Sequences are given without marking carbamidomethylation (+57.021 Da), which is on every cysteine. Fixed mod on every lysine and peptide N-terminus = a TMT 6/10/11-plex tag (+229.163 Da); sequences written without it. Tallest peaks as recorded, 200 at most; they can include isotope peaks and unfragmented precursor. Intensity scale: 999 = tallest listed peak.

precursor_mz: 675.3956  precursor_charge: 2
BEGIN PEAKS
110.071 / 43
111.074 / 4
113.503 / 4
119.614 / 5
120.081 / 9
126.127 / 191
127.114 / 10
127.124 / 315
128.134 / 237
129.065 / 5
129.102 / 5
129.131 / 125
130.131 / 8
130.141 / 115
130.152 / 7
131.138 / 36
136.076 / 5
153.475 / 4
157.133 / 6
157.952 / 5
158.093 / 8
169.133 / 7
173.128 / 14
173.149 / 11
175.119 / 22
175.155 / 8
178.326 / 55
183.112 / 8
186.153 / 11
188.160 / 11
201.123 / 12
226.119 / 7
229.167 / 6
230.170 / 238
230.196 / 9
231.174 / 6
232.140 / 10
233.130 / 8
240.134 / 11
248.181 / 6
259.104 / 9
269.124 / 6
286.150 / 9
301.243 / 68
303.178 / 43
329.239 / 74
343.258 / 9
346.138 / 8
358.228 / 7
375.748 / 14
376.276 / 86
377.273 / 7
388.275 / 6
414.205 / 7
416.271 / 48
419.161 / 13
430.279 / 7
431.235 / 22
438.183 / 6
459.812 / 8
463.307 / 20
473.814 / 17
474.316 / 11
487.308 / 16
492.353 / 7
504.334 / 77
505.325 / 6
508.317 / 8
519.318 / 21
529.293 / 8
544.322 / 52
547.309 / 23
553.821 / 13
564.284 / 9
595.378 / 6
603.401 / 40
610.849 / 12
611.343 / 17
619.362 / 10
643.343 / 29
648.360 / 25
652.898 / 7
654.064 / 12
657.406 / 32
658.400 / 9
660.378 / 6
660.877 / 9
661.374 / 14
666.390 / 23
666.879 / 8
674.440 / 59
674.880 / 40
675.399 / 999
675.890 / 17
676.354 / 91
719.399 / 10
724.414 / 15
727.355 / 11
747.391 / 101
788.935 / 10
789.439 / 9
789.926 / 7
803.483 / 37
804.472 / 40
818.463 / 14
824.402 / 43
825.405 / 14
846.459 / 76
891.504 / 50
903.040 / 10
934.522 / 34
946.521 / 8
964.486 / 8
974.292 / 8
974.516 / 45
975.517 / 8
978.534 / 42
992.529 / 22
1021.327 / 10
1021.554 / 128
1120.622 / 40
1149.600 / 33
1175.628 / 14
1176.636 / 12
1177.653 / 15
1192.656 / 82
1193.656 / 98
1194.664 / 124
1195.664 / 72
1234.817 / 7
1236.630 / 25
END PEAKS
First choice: VSMEAVQK (very high)
Modified residues: only the fixed ones
Formula: C53[13C]8H106N12[15N]2O17S
Monoisotopic mass: 1348.7790 Da
Error: -1.8 ppm
Explained intensity: 63%
Bonds covered: 6 of 7
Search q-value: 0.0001
Protein match: Quinone oxidoreductase-like protein 1 (CRYZL1, O95825)
Location: 331-338
Taxon: Homo sapiens
Annotated peaks: y1 (376.28); y2 (504.33); y3 (603.40); y5 (803.48); y6 (934.52); y7 (1021.55); b1 (329.24); b2 (416.27); b3 (547.31); b5 (747.39); b6 (846.46); b7 (974.52); y2-17 (487.31); a1 (301.24); a2 (388.28); a3 (519.32); a5 (719.40); a6 (818.46); a7 (946.52); precursor-18^2+ (666.39); precursor-17^2+ (666.88); precursor^2+ (675.40); internal-SMEA (419.16); whole tag (230.17); reporter ion (126.13); reporter ion (127.12); reporter ion (128.13); reporter ion (129.13); reporter ion (130.13); reporter ion (130.14); reporter ion (131.14); whole tag M+1 (231.17); b7 M+1 (975.52)

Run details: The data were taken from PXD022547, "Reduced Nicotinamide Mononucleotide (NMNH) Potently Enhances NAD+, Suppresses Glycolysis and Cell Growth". The sample under study is from Homo sapiens. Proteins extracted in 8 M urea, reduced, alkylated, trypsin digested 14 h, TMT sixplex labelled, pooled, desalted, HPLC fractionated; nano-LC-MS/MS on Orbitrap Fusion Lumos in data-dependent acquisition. Sample details: material: cultured cells. Protease for the digest: trypsin. Instrument = Orbitrap Fusion Lumos; fragmentation = HCD.